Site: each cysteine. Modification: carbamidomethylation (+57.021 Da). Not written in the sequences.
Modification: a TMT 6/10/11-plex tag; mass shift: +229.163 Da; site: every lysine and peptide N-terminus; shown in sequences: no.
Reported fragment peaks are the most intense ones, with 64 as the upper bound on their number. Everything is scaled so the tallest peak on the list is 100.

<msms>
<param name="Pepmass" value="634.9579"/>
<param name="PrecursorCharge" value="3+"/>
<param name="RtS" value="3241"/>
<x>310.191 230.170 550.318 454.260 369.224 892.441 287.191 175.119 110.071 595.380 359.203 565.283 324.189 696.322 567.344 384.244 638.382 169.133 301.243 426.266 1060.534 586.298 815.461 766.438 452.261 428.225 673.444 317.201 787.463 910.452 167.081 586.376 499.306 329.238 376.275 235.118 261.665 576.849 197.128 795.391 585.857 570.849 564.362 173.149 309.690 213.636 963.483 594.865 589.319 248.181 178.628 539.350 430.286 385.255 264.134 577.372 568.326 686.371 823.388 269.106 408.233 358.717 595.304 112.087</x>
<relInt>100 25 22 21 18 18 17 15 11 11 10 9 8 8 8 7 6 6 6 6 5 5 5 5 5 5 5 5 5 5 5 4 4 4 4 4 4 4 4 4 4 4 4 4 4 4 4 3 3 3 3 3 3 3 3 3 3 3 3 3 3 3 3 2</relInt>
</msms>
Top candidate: SHIAQWS[Phospho]PHT[Phospho]PPR
Assignment confidence: firm, 99%
Mods: phosphorylation on S7 and phosphorylation on T10 | Molecular formula: C76[13C]4H122N23[15N]O26P2 | Calculated monoisotopic mass: 1901.8542 Da | Share of listed intensity explained: 27% | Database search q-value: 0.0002 | Protein's organism: Homo sapiens | Residues whose order the peaks leave open: W6-T10
Peak labels: 110.071 -> H immonium | 112.087 -> R-NH3 immonium | 175.119 -> y1 | 230.170 -> cleaved tag | 317.201 -> b1 | 369.224 -> y3 | 426.266 -> a2 | 452.261 -> y4-H3PO4 | 454.260 -> b2 | 539.350 -> a3 | 567.344 -> b3 | 589.319 -> y5-H3PO4 | 638.382 -> b4 | 686.371 -> y6-H3PO4 | 766.438 -> b5

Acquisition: In terms of species, the sample is from Homo sapiens. Cells treated with JPH203 for 1 day; proteins digested, TMT-labelled, phosphopeptides enriched by immobilized metal affinity chromatography (IMAC) or whole proteome analysed; fractionated; LC-MS/MS on Q Exactive with MS2-based TMT quantitation. Sample details: strain: HuCCT1; material: biliary tract cancer cells; extract: IMAC phosphopeptide enrichment. The protease here was trypsin. What were the spectra measured on? Q Exactive.